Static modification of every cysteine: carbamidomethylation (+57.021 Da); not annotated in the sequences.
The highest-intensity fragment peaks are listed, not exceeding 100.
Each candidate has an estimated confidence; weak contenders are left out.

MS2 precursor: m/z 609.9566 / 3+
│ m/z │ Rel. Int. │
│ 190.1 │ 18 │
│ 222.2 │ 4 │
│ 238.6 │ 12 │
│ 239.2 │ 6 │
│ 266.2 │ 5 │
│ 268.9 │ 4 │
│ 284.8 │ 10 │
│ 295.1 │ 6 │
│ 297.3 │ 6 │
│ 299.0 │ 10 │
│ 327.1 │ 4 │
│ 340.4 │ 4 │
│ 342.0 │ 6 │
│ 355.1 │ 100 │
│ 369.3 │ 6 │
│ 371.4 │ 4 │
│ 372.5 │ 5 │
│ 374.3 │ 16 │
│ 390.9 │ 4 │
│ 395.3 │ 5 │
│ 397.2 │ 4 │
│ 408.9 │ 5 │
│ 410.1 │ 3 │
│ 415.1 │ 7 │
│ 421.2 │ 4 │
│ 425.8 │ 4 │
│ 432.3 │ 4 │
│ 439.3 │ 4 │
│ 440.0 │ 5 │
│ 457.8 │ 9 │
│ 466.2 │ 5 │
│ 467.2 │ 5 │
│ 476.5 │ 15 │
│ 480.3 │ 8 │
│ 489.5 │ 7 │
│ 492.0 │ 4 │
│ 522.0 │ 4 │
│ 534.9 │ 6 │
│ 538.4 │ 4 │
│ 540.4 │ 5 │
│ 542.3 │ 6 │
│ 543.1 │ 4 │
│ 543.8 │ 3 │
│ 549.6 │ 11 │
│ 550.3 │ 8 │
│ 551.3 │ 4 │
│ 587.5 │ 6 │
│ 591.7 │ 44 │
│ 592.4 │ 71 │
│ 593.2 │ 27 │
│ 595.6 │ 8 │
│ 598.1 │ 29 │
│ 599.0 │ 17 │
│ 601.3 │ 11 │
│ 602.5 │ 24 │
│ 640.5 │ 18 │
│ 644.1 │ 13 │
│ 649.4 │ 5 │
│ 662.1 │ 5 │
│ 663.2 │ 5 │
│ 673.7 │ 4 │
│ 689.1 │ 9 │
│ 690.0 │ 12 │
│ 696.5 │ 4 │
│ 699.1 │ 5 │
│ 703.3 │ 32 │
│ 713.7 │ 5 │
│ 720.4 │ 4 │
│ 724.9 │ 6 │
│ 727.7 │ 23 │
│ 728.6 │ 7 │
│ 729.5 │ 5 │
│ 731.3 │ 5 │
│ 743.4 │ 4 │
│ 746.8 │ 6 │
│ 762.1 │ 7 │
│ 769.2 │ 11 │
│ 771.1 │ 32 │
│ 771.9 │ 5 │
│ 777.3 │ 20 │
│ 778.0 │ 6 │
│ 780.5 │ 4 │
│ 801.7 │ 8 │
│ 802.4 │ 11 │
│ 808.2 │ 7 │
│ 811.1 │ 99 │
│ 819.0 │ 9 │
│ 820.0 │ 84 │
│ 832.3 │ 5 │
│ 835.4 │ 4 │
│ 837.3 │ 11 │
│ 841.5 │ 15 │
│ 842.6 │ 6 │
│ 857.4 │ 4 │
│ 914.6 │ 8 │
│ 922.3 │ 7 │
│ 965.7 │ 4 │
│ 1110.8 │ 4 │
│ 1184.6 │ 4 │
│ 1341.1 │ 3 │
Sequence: [Acetyl]-M[Oxidation]DKVVIGIDGGT[Phospho]ESLR
Probability correct: 55%
Competing matches: [Acetyl]-M[Oxidation]DKVVIGIDGGTES[Phospho]LR, probability 40%
Neutral mass: 1826.848 Da
Assignments (top candidate): 190.1 b1 | 408.9 y8-98^2 | 457.8 y8^2 or b8^2 | 543.8 b10^2 | 550.3 y11-98^2 | 587.5 y5-98 | 727.7 b13^2 | 771.1 b14^2 | 811.1 y15-18^2 | 820.0 y15^2 | 914.6 b8

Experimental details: Sample conditions: organism: Chlamydomonas reinhardtii; material: cells; genotype: wild type; medium: photoautotrophic, nitrogen-deficient, air with 5% CO2. The protein sample was treated with trypsin for digestion. MS/MS acquired on LTQ Orbitrap. Expect fragment mass errors of up to 0.5 m/z.